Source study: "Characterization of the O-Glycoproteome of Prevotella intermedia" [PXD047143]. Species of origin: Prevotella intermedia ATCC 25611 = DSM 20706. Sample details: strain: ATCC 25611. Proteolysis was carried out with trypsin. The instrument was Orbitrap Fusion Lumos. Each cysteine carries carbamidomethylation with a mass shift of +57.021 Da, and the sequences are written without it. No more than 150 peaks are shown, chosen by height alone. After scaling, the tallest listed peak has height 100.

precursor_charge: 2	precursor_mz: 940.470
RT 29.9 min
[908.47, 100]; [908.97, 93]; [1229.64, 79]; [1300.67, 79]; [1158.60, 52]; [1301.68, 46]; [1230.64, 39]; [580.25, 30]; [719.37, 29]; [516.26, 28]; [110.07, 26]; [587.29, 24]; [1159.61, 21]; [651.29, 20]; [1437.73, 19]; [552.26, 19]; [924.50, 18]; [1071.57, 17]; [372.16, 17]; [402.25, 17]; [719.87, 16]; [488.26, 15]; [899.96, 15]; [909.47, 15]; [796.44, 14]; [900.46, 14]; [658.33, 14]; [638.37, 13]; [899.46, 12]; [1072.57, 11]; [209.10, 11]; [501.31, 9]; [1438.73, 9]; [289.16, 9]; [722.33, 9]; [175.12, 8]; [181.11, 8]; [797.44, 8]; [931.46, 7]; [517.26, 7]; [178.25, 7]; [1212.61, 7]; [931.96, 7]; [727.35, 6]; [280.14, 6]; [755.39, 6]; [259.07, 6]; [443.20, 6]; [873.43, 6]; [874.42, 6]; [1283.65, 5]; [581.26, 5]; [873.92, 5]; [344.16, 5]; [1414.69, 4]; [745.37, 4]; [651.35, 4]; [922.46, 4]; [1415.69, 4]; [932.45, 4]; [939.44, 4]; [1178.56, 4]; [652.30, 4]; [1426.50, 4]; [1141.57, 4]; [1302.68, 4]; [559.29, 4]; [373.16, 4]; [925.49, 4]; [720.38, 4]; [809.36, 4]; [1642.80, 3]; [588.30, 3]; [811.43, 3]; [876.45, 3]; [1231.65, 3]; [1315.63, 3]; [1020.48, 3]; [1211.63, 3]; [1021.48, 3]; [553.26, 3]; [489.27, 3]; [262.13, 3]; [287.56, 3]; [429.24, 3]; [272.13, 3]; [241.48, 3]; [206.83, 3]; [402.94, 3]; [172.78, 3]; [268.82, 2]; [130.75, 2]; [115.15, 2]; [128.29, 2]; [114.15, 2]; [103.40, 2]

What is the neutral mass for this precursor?
1878.925 Da, the result of (m/z minus 1.00728) times 2.

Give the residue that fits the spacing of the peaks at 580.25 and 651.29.
The match is alanine (A): gap 71.04, residue mass 71.04.

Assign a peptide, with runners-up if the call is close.
(pyro)-QM(ox)LAHAASFQGTHVINR (confidence 0.99)

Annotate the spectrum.
- imm H, 110.07
- y1, 175.12
- int AH-28, 181.11
- int AH, 209.10
- b2, 259.07
- y2-17, 272.13
- int AHA, 280.14
- y2, 289.16
- a3, 344.16
- b3, 372.16
- b3 iso1, 373.16
- y3, 402.25
- b4, 443.20
- y4, 501.31
- b5-64, 516.26
- b5-64 iso1, 517.26
- a5, 552.26
- a5 iso1, 553.26
- b5, 580.25
- b5 iso1, 581.26
- b6-64, 587.29
- b6-64 iso1, 588.30
- y5, 638.37
- b6, 651.29
- b6 iso1, 652.30
- b7-64, 658.33
- y13^2+, 719.37
- y13^2+ iso1, 719.87
- y13^2+ iso2, 720.38
- b7, 722.33
- b8-64, 745.37
- y7, 796.44
- y7 iso1, 797.44
- b8, 809.36
- y15^2+, 811.43
- prec-64^2+, 908.47
- prec-64^2+ iso1, 908.97
- prec-64^2+ iso2, 909.47
- y8, 924.50
- prec-18^2+, 931.46
- prec-18^2+ iso1, 931.96
- prec-18^2+ iso2, 932.45
- b10-64, 1020.48
- b10-64 iso1, 1021.48
- y9, 1071.57
- y9 iso1, 1072.57
- y10-17, 1141.57
- y10, 1158.60
- y10 iso1, 1159.61
- b12-64, 1178.56
- y11-18, 1211.63
- y11-17, 1212.61
- y11, 1229.64
- y11 iso1, 1230.64
- y11 iso2, 1231.65
- y12-17, 1283.65
- y12, 1300.67
- y12 iso1, 1301.68
- y12 iso2, 1302.68
- b14-64, 1414.69
- b14-64 iso1, 1415.69
- y13, 1437.73
- y13 iso1, 1438.73

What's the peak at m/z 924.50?
The ion at m/z 924.50 is y8, corresponding to the last 8 residues (QGTHVINR), charge 1+.

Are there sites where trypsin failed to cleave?
Count: 0.